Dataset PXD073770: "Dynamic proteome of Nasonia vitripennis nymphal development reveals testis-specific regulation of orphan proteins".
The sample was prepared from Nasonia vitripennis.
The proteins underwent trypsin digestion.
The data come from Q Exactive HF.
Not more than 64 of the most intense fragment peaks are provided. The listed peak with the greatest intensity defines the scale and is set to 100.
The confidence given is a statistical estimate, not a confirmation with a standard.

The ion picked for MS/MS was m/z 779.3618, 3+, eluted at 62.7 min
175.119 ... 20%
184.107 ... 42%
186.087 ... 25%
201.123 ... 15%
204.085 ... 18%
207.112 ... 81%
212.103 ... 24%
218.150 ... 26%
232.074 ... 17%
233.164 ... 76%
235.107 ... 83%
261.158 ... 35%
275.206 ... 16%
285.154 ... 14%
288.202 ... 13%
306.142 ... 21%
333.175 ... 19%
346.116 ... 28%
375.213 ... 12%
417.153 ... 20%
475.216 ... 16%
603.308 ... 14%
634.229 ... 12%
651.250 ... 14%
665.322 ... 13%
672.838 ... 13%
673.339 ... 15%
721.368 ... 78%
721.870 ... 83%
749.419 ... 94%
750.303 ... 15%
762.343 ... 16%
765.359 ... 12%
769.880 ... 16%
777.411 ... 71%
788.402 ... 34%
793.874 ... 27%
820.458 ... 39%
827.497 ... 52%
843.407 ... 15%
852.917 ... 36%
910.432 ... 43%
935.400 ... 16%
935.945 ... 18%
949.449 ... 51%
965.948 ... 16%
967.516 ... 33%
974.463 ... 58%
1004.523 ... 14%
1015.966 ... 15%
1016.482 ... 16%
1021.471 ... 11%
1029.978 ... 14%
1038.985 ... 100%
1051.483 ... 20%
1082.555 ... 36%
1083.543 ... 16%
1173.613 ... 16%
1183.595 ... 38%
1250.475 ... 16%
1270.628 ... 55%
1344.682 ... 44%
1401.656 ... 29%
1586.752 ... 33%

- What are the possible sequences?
  1. YAAC[+57.0215]NAVGQMSTDFAPTFEKK	99%

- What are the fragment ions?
  207.112: a2
235.107: b2
275.206: y2
285.154: internal NAV
306.142: b3
346.116: internal AC[+57.0215]N
375.213: y6^2+
417.153: internal AAC[+57.0215]N
475.216: internal PTFE
603.308: internal PTFEK
634.229: b6-NH3
651.250: b6
749.419: y6
765.359: y13^2+
793.874: y14^2+
820.458: y7
843.407: y15^2+
935.400: b9
935.945: y17^2+
967.516: y8
1015.966: y18^2+
1051.483: y19^2+
1082.555: y9
1183.595: y10
1270.628: y11
1401.656: y12
1586.752: y14

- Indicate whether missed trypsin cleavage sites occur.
  1 (after K20).

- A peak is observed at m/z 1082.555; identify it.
  The m/z 1082.555 peak is y9, meaning the last 9 residues (DFAPTFEKK), charge 1+.